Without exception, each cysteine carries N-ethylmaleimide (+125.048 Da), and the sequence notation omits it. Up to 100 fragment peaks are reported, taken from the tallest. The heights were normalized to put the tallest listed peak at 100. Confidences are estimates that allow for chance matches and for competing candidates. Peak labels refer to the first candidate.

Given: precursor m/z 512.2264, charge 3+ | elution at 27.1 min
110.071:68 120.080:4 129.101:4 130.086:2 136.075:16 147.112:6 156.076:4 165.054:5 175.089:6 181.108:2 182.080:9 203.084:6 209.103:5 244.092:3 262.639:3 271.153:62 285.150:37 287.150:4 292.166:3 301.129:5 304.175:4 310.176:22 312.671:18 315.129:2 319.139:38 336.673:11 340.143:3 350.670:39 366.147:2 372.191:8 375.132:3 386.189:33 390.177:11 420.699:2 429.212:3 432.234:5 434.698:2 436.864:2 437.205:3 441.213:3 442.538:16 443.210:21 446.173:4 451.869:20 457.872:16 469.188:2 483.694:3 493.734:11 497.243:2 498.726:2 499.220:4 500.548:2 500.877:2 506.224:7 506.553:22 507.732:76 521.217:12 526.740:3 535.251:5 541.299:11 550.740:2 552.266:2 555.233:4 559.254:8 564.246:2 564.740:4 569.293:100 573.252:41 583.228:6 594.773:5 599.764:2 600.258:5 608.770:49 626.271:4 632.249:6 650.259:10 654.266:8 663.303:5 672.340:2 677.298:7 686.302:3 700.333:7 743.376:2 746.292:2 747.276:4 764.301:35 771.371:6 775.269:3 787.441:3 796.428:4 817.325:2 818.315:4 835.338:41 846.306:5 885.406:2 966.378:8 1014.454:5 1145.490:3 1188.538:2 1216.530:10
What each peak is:
y1+ +Y	182.080
y2+ +H	319.139
y3+ +A	390.177
y4+ +M	521.217
y5+ +E	650.259
y6+ +N	764.301
y7+ +A	835.338
y8+ +M	966.378
y8++	483.694
b2+ +FR	304.175
b3+ +Q	432.234
b4+ +H	569.293
b4++	285.150
b5+ +M	700.333
b5++	350.670
b6+ +A	771.371
b6++	386.189
b7+ +N	885.406
b7++	443.210
b8+ +E	1014.454
b8++	507.732
b9+ +M	1145.490
b9++	573.252
b10+ +A	1216.530
b10++	608.770
b11++ +H	677.298
y2-H2O+	301.129
y5-H2O+	632.249
y6-H2O+	746.292
y6-NH3+	747.276
y7-H2O+	817.325
y7-NH3+	818.315
b2-NH3+	287.150
b4-NH3+	552.266
b7-NH3++	434.698
b8-H2O++	498.726
b8-NH3++	499.220
b9-H2O++	564.246
b9-NH3++	564.740
b10-H2O++	599.764
b10-NH3++	600.258
a4+	541.299
a5+	672.340
a6+	743.376
a10+	1188.538
precursor-H2O+++	506.224
precursor-NH3+++	506.553
internal MA-CO	175.089
internal AH-CO	181.108
internal MA	203.084
internal AH	209.103
internal NE	244.092
internal ANE	315.129
internal HMA	340.143
internal NEM	375.132
internal EMAH	469.188
H immonium	110.071
F immonium	120.080
Y immonium	136.075
Peptide: FRQHMANEMAHY
How sure: almost certain
Modified residues: none
Elemental formula: C66H95N21O18S2
Calculated monoisotopic mass: 1533.6605 Da
Error: -2.1 ppm
Explained intensity: 73%
Bond coverage: 10 of 11
Observed mass: 1533.657 Da
Stretches of unproven order: F1-R2

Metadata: The study covers Yarrowia lipolytica and Rhodotorula toruloides. Digestion enzyme: trypsin. How were the ions fragmented? By HCD.